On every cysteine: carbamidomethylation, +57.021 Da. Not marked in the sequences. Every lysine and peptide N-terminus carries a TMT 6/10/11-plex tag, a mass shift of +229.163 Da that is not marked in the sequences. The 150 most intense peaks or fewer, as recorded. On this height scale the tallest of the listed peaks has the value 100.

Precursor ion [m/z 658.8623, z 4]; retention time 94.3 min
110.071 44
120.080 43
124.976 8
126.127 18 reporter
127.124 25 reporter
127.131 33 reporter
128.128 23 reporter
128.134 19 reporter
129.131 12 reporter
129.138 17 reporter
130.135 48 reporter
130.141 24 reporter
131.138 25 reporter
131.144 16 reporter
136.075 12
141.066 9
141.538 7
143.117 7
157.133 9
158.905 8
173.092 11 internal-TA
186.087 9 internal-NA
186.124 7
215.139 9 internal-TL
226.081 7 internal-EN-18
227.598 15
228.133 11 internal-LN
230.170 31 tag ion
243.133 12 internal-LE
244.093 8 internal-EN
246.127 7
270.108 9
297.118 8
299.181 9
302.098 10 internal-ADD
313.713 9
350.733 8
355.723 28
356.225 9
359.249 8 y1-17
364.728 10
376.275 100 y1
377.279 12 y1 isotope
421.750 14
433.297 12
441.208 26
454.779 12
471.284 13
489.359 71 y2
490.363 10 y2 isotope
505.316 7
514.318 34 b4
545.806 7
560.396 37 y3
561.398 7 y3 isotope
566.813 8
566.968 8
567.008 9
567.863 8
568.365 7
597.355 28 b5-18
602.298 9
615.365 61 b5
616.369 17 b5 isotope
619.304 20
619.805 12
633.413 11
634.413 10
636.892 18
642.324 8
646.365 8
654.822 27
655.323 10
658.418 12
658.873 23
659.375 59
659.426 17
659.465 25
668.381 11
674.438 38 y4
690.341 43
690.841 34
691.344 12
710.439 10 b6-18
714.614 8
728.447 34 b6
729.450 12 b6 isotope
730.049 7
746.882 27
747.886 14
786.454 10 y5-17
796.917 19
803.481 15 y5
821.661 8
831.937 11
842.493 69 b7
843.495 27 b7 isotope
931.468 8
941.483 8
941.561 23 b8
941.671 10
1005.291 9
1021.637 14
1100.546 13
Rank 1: GAGVTLNVLEMTADDLENALK
Match probability: 0.99
Mods: only the fixed ones
Mass error: +0.2 ppm
Cleavages seen: 10 of 20
Order not fixed by the main ion series: G1-V4, L9-L16

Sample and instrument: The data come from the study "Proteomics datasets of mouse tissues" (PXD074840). The origin of the sample is Mus musculus. Tissue lysis in RIPA, acetone precipitation, trypsin digestion, TMT11plex labelling, ZIC-HILIC glycopeptide enrichment; Vanquish Neo nanoLC, Orbitrap Exploris 240, DDA stepped HCD. Proteins were cut into peptides with trypsin. These are HCD spectra acquired on Orbitrap Exploris 240.